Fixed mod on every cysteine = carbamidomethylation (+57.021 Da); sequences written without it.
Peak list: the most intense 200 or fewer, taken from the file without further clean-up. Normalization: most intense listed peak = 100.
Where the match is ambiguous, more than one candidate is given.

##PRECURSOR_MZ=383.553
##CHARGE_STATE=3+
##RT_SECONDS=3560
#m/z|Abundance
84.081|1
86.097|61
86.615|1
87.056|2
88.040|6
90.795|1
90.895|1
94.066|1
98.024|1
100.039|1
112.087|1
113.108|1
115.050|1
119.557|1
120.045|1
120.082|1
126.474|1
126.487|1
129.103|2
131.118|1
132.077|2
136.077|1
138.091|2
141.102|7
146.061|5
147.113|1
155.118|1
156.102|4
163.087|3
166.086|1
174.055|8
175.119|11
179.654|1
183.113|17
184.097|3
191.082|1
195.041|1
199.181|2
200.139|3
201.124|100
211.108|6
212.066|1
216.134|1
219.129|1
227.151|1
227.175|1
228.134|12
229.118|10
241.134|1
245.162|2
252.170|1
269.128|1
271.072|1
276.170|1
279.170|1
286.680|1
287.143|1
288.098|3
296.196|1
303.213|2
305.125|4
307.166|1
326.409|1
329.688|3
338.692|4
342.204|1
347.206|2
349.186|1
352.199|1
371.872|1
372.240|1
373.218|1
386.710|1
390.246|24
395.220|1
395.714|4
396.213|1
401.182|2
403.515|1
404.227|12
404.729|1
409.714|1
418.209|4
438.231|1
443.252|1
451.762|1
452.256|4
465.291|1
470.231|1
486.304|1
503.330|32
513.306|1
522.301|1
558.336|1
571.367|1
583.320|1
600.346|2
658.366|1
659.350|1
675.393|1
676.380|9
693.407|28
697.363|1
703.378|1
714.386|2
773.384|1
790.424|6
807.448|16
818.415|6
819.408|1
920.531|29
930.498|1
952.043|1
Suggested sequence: DLLNW(kyn)LSKR, probability 90%
Mods: oxidation to kynurenine on W5
Monoisotopic mass: 1147.6350 Da
Source protein: beta-glucosidase (SMACR_02293, A0A8S8ZHS7)
Protein positions: 359-367
Protein's organism: Sordaria macrospora
Neutral mass: 1147.637 Da
Fragment annotation: 84.081 (imm(K-NH3)) | 86.097 (imm(L/I)) | 87.056 (imm(N)) | 88.040 (a1) | 112.087 (imm(R-NH3)) | 175.119 (y1) | 199.181 (internal LL-CO) | 200.139 (internal LN-CO) | 201.124 (a2) | 211.108 (b2-H2O) | 216.134 (internal SK) | 227.175 (internal LL) | 228.134 (internal LN) | 229.118 (b2) | 252.170 (y4++) | 303.213 (y2) | 305.125 (internal NW(kyn)) | 338.692 (y5-NH3++) | 342.204 (b3) | 347.206 (y5++) | 372.240 (y3-H2O) | 373.218 (y3-NH3) | 390.246 (y3) | 395.220 (y6-H2O++) | 395.714 (y6-NH3++) | 396.213 (y6-NH3++ iso1) | 404.227 (y6++) | 404.729 (y6++ iso1) | 418.209 (internal LNW(kyn)) | 438.231 (b4-H2O) | 451.762 (y7-H2O++) | 452.256 (y7-NH3++) | 486.304 (y4-NH3) | 503.330 (y4) | 675.393 (y5-H2O) | 676.380 (y5-NH3) | 693.407 (y5) | 790.424 (y6-NH3) | 807.448 (y6) | 920.531 (y7)

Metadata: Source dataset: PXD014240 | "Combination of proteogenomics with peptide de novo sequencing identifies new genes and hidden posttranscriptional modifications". The analysed material came from Sordaria macrospora. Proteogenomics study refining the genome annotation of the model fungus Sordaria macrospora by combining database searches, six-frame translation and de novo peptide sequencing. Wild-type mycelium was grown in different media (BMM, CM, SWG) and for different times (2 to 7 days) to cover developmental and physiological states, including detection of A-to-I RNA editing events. Experimental condition: strain: R19027 (wild type); genotype: wild type; genome: PRJNA391581; material: mycelium; time: 7 days; medium: BMM liquid medium; method: trypsin digestion, pH 8. Enzyme: trypsin.